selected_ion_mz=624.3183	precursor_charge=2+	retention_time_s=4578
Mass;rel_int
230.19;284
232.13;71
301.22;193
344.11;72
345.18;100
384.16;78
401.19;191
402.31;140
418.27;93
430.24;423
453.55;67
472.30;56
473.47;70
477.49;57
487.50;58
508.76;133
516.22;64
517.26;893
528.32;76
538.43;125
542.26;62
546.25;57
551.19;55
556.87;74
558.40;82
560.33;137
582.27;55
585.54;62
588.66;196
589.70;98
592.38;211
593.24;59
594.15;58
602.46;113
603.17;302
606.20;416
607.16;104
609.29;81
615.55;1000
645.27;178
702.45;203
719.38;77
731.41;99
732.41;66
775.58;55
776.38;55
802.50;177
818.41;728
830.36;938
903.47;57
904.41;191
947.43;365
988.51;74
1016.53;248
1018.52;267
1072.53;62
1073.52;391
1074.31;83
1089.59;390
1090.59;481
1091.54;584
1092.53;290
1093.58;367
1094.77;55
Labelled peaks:
* 232.13 = y2
* 418.27 = y3
* 546.25 = y4
* 603.17 = y5
* 731.41 = y6
* 818.41 = y7
* 947.43 = y8
* 301.22 = b1
* 430.24 = b2
* 517.26 = b3
* 645.27 = b4
* 702.45 = b5
* 830.36 = b6
* 1016.53 = b7
* 1073.52 = b8
* 401.19 = y3-17
* 528.32 = y4-18
* 988.51 = a7
* 615.55 = prec-18(2+)
Suggested sequence: (tmt)-AESQGQWGR
Reliability: 99%
Competing matches: n/a
Mods: a TMT 6/10/11-plex tag on the N-terminus | Theoretical neutral mass: 1246.6257 Da | Precursor error: -3.0 ppm | Intensity explained: 50% | Taxon: Rattus norvegicus | Precursor neutral mass: 1246.622 Da | Residues whose order the peaks leave open: none

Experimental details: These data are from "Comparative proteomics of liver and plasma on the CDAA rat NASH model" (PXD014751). The sample under study is from Rattus norvegicus. Sample details: strain: Han Wistar (RjHan:WI); time: 12 weeks on diet; diet: CDAA and CSAA animals mixed in one TMT plex. The proteins had been digested by trypsin. Tandem mass spectra were obtained on Orbitrap Fusion Lumos by means of CID fragmentation. Fragment m/z values are accurate only to about 0.5.